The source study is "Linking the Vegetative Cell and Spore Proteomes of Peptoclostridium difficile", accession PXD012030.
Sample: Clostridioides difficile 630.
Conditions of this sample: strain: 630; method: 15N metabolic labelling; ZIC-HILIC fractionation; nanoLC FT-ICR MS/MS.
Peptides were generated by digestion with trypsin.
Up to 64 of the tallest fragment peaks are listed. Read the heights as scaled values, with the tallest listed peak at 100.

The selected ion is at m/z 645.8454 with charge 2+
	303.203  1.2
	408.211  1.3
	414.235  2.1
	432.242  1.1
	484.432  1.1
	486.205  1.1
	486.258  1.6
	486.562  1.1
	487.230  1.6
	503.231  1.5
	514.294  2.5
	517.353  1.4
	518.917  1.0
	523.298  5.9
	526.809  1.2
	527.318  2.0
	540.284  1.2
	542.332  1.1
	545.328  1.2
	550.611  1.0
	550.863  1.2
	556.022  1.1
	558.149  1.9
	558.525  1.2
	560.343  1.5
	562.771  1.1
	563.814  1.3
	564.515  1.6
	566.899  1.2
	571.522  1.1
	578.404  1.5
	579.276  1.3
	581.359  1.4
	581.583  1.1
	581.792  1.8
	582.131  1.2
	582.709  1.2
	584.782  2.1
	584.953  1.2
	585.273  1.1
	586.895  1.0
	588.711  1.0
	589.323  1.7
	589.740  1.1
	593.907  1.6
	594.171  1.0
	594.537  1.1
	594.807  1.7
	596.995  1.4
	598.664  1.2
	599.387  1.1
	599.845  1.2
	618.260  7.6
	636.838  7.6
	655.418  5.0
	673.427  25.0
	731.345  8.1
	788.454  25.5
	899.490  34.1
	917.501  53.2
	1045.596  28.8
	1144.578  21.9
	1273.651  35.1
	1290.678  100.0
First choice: NMKEDLKEGVK - 99%
Mods: none
Theoretical neutral mass: 1289.6649 Da
Share of listed intensity explained: 79%
From protein: Uncharacterized protein (CD630_21120, Q185Q3)
Position in protein: 36-46
Species: Clostridioides difficile
Neutral mass: 1289.676 Da
Stretches of unproven order: N1-M2, G9-V10
Explained peaks:
303.203	y3
414.235	y4-H2O
432.242	y4
486.205	b4-NH3
486.258	internal KEDL
503.231	b4
514.294	y9-H2O^2+
523.298	y9^2+
542.332	y5-H2O
560.343	y5
618.260	b5
636.838	p-H2O^2+
655.418	y6-H2O
673.427	y6
731.345	b6
788.454	y7
899.490	y8-H2O
917.501	y8
1045.596	y9
1144.578	b10
1290.678	p